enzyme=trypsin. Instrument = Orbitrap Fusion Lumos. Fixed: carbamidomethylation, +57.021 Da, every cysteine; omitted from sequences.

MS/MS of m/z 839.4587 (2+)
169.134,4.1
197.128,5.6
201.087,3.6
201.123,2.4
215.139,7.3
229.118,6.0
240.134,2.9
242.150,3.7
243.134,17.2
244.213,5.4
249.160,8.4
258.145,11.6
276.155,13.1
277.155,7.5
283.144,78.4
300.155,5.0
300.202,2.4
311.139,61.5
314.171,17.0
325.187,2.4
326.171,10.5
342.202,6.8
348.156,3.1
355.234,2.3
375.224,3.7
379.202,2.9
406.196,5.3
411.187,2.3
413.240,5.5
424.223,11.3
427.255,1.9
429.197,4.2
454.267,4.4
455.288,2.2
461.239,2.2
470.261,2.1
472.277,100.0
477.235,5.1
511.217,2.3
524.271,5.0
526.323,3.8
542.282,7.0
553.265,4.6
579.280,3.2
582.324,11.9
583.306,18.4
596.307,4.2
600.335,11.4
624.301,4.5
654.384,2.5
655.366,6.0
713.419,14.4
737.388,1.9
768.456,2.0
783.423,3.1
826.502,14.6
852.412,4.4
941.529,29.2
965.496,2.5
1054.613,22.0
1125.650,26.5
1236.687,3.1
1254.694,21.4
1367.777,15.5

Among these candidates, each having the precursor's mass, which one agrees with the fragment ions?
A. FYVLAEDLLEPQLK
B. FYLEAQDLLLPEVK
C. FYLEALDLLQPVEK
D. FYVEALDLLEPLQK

(C)
Compare the matched b and y ions: 2 for A, 10 for B, 18 for C and 2 for D.

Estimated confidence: secure
Interpreted peaks: y2 = 276.16; y3 = 375.22; y4 = 472.28; y5 = 600.34; y6 = 713.42; y7 = 826.50; y8 = 941.53; y9 = 1054.61; y10 = 1125.65; y11 = 1254.69; y12 = 1367.78; b2 = 311.14; b3 = 424.22; b4 = 553.27; b5 = 624.30; b6 = 737.39; b7 = 852.41; b8 = 965.50; y2-18 = 258.15; y4-18 = 454.27; y5-18 = 582.32; y5-17 = 583.31; y11-18 = 1236.69; a2 = 283.14; a5 = 596.31; internal-PV-28 = 169.13; internal-PV = 197.13; internal-EA = 201.09; internal-LD-28 = 201.12; internal-LE-28 = 215.14; internal-LD = 229.12; internal-LQ = 242.15; internal-LE = 243.13; internal-YL-28 = 249.16; internal-YL = 277.16; internal-ALD = 300.16; internal-LEA = 314.17; internal-QPV = 325.19; internal-PVE = 326.17; internal-LDL = 342.20; internal-LLQ = 355.23; internal-YLE = 406.20; internal-ALDL = 413.24; internal-LEAL = 427.26; internal-EALD = 429.20; internal-LDLL = 455.29; internal-DLLQ = 470.26; internal-YLEA = 477.24